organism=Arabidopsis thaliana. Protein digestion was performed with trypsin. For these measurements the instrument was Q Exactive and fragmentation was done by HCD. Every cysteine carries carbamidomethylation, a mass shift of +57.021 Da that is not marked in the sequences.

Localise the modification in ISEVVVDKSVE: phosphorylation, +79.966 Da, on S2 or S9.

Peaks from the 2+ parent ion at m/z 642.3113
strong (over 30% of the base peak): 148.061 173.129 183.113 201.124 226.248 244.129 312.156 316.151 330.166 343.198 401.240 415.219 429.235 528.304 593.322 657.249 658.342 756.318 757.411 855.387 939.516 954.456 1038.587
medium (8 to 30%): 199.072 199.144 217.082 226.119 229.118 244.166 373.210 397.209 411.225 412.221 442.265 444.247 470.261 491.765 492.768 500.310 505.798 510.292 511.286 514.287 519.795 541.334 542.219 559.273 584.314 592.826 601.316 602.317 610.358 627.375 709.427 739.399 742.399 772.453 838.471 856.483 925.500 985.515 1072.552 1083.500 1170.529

The evidence from b2 at 201.124, y6 at 756.318 and y7 at 855.387 fits S9 and not S2. The site of modification is S9; the peptide is ISEVVVDKS[+79.9663]VE.

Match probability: 0.99
Annotation: 148.061 -> y1 +E | 542.219 -> y4 +KS[+79.9663]V | 657.249 -> y5 +D | 756.318 -> y6 +V | 855.387 -> y7 +V | 954.456 -> y8 +V | 1083.500 -> y9 +E | 1170.529 -> y10 +S | 201.124 -> b2 +IS | 330.166 -> b3 +E | 429.235 -> b4 +V | 528.304 -> b5 +V | 627.375 -> b6 +V | 742.399 -> b7 +D | 229.118 -> y2-H2O | 316.151 -> y3-H3PO4 | 444.247 -> y4-H3PO4 | 559.273 -> y5-H3PO4 | 658.342 -> y6-H3PO4 | 757.411 -> y7-H3PO4 | 856.483 -> y8-H3PO4 | 985.515 -> y9-H3PO4 | 1072.552 -> y10-H3PO4 | 183.113 -> b2-H2O | 312.156 -> b3-H2O | 411.225 -> b4-H2O | 510.292 -> b5-H2O | 939.516 -> b9-H3PO4 | 470.261 -> b9-H3PO4++ | 1038.587 -> b10-H3PO4 | 519.795 -> b10-H3PO4++ | 173.129 -> a2 | 401.240 -> a4 | 500.310 -> a5 | 593.322 -> parent-H3PO4++ | 199.072 -> internal SE-H2O | 199.144 -> internal VV | 217.082 -> internal SE | 244.129 -> internal DK | 343.198 -> internal VDK | 415.219 -> internal SEVV | 442.265 -> internal VVDK